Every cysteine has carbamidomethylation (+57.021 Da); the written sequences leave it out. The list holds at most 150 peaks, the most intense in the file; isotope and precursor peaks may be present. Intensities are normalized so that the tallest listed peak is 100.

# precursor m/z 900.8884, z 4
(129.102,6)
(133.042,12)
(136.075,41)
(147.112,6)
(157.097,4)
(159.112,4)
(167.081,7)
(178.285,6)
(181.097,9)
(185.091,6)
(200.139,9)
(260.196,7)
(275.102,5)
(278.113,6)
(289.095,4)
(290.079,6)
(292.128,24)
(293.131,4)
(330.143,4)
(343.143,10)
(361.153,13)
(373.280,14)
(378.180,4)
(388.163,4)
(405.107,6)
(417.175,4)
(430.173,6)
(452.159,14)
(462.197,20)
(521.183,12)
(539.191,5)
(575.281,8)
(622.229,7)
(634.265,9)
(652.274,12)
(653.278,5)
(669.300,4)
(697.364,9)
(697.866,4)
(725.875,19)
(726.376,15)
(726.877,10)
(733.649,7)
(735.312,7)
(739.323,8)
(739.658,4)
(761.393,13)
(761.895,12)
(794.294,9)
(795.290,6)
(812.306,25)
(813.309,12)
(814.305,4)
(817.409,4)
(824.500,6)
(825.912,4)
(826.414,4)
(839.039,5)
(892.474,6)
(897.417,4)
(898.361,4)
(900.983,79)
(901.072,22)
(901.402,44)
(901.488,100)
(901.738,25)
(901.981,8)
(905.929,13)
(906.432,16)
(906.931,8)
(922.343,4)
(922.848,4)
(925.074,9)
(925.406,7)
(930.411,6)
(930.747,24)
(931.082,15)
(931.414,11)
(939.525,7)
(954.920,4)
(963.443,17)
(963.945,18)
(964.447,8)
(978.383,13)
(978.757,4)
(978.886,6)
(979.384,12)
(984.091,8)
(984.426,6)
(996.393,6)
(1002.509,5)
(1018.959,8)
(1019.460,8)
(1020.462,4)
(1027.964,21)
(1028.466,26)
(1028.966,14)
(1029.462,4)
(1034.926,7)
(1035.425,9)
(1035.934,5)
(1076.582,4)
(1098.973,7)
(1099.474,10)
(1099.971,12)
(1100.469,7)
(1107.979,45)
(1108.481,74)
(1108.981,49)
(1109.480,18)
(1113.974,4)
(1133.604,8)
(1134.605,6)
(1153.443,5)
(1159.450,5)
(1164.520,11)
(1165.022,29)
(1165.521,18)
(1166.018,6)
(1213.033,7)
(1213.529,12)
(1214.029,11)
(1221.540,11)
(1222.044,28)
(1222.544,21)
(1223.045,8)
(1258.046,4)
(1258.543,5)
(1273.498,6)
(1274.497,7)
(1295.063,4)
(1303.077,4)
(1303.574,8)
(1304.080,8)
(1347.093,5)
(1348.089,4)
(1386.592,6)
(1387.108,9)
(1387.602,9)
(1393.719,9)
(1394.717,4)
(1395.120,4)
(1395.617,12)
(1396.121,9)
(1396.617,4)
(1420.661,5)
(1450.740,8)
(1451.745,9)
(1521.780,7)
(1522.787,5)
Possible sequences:
1. YQCSLCPSYNICEDCEAGPYGHDTNHVLLK, very strong
Elemental formula: C152H226N42O52S4; Share of listed intensity explained: 68%; Bond coverage: 23 of 29; Protein's organism: Homo sapiens; Neutral mass: 3599.524 Da
Marked peaks: 129.10 y1-H2O; 133.04 C(cam) immonium; 136.08 Y immonium; 147.11 y1; 157.10 internal-PS-CO; 167.08 internal-PS-H2O; 185.09 internal-PS; 260.20 y2; 275.10 b2-NH3; 278.11 internal-YN; 289.10 internal-QC; 290.08 internal-CE; 292.13 b2; 293.13 b2 iso1; 343.14 internal-CSL-H2O; 361.15 internal-CSL; 373.28 y3; 388.16 internal-NIC; 405.11 internal-CED; 452.16 b3; 462.20 internal-PSYN; 521.18 b4-H2O; 539.19 b4; 575.28 internal-PSYNI; 634.27 b5-H2O; 652.27 b5; 653.28 b5 iso1; 697.36 y12++; 697.87 y12++ iso1; 725.88 y13++; 726.38 y13++ iso1; 726.88 y13++ iso2; 735.31 internal-PSYNIC; 761.39 y14++; 761.90 y14++ iso1; 794.29 b6-H2O; 795.29 b6-H2O iso1; 812.31 b6; 813.31 b6 iso1; 814.31 b6 iso2; 824.50 y7; 825.91 y15++; 826.41 y15++ iso1; 897.42 y16-NH3++; 905.93 y16++; 906.43 y16++ iso1; 906.93 y16++ iso2; 930.41 y24+++; 939.53 y8; 963.44 y17++; 963.95 y17++ iso1; 964.45 y17++ iso2; 978.38 b8-H2O; 979.38 b8-H2O iso1; 996.39 b8; 1018.96 y18-H2O++; 1019.46 y18-H2O++ iso1; 1027.96 y18++; 1028.47 y18++ iso1; 1028.97 y18++ iso2; 1029.46 y18++ iso3; 1076.58 y9; 1098.97 y19-H2O++; 1099.47 y19-H2O++ iso1; 1099.97 y19-H2O++ iso2; 1100.47 y19-H2O++ iso3; 1107.98 y19++; 1108.48 y19++ iso1; 1108.98 y19++ iso2; 1109.48 y19++ iso3; 1133.60 y10; 1134.61 y10 iso1; 1159.45 b9; 1164.52 y20++; 1165.02 y20++ iso1; 1165.52 y20++ iso2; 1166.02 y20++ iso3; 1213.03 y21-NH3++; 1213.53 y21-NH3++ iso1; 1214.03 y21-NH3++ iso2; 1221.54 y21++; 1222.04 y21++ iso1; 1222.54 y21++ iso2; 1223.05 y21++ iso3; 1273.50 b10; 1274.50 b10 iso1; 1303.08 y22++; 1303.57 y22++ iso1; 1304.08 y22++ iso2; 1386.59 b11; 1387.60 b11 iso1; 1393.72 y12; 1394.72 y12 iso1; 1395.12 y24++; 1395.62 y24++ iso1; 1396.12 y24++ iso2; 1396.62 y24++ iso3; 1450.74 y13; 1451.75 y13 iso1; 1521.78 y14; 1522.79 y14 iso1

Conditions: Sample from Homo sapiens. The sample: strain: U2OS; material: cells; genotype: overexpression of TMEM55B-GFP; extract: GFP immunoprecipitation, gel bands. Digestion was done with trypsin. Fragment spectra were generated by HCD and measured on Orbitrap Fusion Lumos.